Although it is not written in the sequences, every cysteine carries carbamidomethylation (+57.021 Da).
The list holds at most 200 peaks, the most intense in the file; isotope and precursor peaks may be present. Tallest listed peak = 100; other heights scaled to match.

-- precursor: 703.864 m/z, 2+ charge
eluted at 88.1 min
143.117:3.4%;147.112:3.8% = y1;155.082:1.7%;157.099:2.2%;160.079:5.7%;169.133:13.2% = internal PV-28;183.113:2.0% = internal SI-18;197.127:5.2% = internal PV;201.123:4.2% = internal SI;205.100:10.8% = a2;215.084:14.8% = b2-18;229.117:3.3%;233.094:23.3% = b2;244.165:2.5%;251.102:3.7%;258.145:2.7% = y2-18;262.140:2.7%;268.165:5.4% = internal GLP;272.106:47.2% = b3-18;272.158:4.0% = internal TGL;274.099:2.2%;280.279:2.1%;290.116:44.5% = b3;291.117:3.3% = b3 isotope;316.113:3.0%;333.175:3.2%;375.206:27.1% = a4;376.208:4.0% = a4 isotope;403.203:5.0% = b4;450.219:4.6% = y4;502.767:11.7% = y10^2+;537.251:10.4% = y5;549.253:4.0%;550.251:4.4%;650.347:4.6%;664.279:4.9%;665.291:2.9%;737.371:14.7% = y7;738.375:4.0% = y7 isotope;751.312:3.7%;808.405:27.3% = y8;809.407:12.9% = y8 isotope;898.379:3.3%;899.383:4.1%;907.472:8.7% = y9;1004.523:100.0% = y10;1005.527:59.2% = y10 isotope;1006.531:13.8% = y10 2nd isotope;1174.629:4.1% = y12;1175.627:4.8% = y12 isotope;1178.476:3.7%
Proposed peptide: MTGLPVASISSSEK
ID confidence: 99%
Modified residues: none | Elemental formula: C59H103N15O22S | Bonds covered: 9 of 13 | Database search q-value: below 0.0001 | Source protein: ATP-dependent Clp protease ATP-binding subunit ClpA (B9G79_12340, A0A1Z3N9Z1) | Residues: 446-459 | Observed mass: 1405.713 Da | Stretches of unproven order: M1-T2, S8-I9, S11-E13

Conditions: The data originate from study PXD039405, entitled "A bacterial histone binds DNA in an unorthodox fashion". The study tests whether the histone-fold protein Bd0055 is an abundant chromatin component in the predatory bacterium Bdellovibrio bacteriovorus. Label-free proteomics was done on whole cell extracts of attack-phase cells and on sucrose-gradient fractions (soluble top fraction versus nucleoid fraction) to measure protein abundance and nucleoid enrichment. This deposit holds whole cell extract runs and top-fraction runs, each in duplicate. Conditions of this sample: organism: Bdellovibrio bacteriovorus; material: cells; extract: whole cell extract; method: Q Exactive, HCD, 120 min gradient. Digestion: trypsin. Fragmentation was carried out by HCD.